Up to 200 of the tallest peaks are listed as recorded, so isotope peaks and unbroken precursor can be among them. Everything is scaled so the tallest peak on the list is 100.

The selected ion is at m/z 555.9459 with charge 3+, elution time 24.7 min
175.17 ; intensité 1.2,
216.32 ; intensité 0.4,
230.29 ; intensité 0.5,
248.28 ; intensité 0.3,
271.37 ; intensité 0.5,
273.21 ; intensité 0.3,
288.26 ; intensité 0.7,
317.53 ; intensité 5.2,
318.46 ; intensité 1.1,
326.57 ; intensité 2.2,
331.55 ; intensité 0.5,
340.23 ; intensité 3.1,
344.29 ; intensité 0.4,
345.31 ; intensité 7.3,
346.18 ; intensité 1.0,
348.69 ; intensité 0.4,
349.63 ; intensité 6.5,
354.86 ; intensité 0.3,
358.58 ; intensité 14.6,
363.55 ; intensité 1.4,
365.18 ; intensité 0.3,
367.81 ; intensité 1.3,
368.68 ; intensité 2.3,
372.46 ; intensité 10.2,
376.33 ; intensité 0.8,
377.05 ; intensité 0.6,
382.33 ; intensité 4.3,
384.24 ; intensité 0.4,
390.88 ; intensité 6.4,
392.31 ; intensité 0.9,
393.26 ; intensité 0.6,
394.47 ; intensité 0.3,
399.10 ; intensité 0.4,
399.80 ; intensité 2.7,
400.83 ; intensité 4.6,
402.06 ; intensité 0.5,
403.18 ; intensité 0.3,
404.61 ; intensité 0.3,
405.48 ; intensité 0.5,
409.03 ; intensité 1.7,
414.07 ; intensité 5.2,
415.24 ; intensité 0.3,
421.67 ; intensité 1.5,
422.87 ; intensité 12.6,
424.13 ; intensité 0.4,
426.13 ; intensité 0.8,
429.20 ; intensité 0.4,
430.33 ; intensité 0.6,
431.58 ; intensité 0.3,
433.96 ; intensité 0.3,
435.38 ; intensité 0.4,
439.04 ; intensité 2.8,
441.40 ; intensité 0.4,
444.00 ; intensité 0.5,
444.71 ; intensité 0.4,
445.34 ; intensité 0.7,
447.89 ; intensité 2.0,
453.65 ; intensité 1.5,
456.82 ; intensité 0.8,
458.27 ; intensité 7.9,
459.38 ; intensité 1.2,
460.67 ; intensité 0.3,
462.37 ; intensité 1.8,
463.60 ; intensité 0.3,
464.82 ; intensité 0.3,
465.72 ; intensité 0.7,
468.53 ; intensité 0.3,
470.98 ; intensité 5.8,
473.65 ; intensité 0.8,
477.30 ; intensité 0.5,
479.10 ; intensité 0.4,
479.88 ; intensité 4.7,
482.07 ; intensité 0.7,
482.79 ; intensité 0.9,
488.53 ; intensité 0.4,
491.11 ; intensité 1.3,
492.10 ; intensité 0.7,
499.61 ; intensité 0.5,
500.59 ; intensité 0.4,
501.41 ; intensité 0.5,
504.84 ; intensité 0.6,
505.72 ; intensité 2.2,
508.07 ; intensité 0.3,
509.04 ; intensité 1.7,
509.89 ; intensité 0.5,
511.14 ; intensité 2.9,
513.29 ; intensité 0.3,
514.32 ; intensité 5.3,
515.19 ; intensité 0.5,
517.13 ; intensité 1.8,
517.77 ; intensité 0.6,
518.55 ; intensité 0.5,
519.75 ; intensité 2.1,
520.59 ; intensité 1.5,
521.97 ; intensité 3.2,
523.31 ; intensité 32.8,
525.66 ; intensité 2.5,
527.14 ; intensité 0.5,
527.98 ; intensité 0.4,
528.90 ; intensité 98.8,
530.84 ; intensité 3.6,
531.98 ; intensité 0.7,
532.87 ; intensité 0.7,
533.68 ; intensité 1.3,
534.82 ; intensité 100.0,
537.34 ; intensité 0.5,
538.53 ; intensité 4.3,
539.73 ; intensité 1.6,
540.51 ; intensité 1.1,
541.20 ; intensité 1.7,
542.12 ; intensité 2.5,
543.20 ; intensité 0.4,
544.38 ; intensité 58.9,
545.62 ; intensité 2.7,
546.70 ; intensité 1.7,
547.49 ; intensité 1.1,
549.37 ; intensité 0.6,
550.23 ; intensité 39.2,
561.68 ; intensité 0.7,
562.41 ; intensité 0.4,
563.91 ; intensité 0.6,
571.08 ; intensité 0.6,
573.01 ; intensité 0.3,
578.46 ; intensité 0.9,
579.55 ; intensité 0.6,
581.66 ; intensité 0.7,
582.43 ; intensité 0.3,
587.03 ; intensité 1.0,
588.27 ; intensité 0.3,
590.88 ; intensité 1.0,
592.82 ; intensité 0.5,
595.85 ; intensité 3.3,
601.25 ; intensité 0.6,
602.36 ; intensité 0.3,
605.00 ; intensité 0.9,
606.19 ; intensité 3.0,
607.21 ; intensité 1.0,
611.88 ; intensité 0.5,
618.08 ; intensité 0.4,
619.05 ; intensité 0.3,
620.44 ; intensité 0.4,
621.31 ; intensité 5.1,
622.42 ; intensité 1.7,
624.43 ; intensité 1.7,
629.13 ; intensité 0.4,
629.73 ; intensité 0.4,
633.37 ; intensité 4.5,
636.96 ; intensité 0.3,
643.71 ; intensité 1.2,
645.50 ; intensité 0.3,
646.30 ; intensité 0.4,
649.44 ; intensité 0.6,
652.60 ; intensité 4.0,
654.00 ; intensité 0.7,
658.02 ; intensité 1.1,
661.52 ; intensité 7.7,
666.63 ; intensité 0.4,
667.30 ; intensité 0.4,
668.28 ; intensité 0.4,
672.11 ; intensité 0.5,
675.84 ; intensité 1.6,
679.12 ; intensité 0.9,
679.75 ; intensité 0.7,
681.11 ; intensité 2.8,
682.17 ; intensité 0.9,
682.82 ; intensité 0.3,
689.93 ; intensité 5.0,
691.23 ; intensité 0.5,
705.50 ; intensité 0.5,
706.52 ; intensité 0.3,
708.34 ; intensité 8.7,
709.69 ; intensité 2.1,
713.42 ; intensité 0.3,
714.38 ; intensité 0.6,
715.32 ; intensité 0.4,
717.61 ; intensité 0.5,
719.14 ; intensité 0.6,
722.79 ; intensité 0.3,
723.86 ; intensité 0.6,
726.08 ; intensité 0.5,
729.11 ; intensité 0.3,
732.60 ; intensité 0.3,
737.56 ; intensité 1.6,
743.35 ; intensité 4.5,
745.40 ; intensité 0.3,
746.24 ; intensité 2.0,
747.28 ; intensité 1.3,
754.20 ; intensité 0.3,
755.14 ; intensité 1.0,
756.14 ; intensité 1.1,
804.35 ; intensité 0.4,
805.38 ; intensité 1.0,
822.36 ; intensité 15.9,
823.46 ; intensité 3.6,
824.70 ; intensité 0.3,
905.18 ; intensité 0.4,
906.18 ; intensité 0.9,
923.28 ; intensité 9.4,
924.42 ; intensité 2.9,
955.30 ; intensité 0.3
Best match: (+229.16)-DM(+15.99)NHTNSYGIIR, probability 99%
Formula: C67[13C]4H113N20[15N]O23S
Precursor mass error: +0.9 ppm
Share of listed intensity explained: 28%
Cleavages seen: 9 of 11
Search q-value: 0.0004
Measured neutral mass: 1664.816 Da
Marked peaks:
  550.23 p-H2O^3
  523.31 b7^2
  822.36 y7
  422.87 b5^2
  372.46 b4^2
  923.28 y8
  708.34 y6
  458.27 y4
  345.31 b1
  621.31 y5
  689.93 b10^2
  479.88 b6^2
  743.35 b4
  633.37 b9^2
  823.46 y7+i
  530.84 y9^2
  606.19 b3
  924.42 y8+i
  622.42 y5+i
  459.38 y4+i
  607.21 b3+i

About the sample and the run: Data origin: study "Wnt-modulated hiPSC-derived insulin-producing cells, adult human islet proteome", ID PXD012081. Sample origin: Homo sapiens. Cells and islets lysed, FASP digestion, TMT 11-plex labelling, offline basic pH reversed-phase fractionation into 12 fractions; nanoLC (Accucore C18, 2.5 h gradient) on Orbitrap Fusion with multi-notch SPS-MS3 quantification. Enzyme: trypsin. Mass spectrometer: Orbitrap Fusion. Fragmentation method: CID. Expect fragment mass errors of up to 0.5 m/z.